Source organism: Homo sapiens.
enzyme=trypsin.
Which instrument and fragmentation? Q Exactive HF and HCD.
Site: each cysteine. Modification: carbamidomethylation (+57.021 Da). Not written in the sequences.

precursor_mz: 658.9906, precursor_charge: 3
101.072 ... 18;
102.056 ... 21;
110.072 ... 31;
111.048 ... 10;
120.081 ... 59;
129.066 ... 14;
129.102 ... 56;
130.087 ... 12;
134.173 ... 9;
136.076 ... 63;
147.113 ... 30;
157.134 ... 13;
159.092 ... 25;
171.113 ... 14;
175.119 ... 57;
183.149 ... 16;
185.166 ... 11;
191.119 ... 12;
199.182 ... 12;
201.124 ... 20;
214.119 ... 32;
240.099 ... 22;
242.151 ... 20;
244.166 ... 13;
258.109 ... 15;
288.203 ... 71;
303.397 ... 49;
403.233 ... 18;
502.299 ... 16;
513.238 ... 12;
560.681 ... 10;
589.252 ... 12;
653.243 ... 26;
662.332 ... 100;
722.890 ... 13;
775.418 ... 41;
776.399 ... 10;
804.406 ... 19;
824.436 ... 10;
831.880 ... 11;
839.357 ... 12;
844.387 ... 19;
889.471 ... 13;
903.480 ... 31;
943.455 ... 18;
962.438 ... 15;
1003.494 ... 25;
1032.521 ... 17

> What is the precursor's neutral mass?
Computed: 1973.950 Da. Method: (m/z − 1.00728) × 3.

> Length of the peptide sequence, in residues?
The peptide is 18 residues long.

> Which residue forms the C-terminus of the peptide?
R, arginine.

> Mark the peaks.
175.119,y1
288.203,y2
403.233,y3
502.299,y4
662.332,y5
775.418,y6
903.480,y7
1032.521,y8
844.387,b9
943.455,b10
101.072,Q immonium
102.056,E immonium

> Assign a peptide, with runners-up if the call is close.
SPQTNGTTGVEQICVDIR (99%)